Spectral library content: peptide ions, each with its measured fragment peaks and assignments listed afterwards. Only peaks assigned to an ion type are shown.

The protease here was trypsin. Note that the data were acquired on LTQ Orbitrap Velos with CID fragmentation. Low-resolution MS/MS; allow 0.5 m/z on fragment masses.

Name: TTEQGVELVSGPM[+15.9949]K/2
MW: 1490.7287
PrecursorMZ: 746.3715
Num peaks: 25
448.2 327 y4
460.3 72 b4
535.3 478 y5
536.3 118 y5 M+1
598.4 142 b6-H2O
599.4 144 b6-NH3
616.4 172 b6
634.5 326 y6
636.4 78 y12-H2O^2
645.5 270 y12^2
737.2 999 p-H2O^2
858.4 112 b8
876.5 382 y8
877.6 111 y8 M+1
957.6 192 b9
958.7 72 b9 M+1
975.6 113 y9
1026.6 153 b10-H2O
1032.7 266 y10
1033.8 177 y10 M+1
1044.6 242 b10
1045.7 199 b10 M+1
1160.6 89 y11
1289.6 85 y12
1290.8 72 y12 M+1
Reliability: very strong, 99%